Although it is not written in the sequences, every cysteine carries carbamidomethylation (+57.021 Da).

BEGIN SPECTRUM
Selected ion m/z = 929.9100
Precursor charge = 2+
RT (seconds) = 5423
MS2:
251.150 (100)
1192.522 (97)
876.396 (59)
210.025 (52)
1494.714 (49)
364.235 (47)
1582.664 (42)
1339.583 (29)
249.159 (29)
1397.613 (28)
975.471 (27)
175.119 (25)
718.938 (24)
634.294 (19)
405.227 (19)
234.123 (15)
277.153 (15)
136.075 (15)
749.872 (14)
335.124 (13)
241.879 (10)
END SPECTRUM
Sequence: IYGEGFGCVNQNDMVR (confident)
Modifications: only the fixed ones
Calculated mass: 1857.8138 Da
Bond coverage: 8 of 15
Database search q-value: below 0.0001
Protein: DUF19 domain-containing protein (CELE_Y57G11B.5, O18224)
Order not fixed by the main ion series: I1-Y2, G3-F6, G7-C8, N10-Q11, M14-V15
Peaks accounted for:
  1192.522 y10
  876.396 y7
  1582.664 y14
  1339.583 b12
  249.159 a2
  975.471 y8
  175.119 y1
  634.294 y5
  405.227 y3
  277.153 b2
  136.075 immonium Y

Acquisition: The material is from Caenorhabditis elegans. Sample conditions: material: whole worms; extract: tryptic digest of worm lysate. Digestion protease: trypsin. The instrument in this experiment was Q Exactive.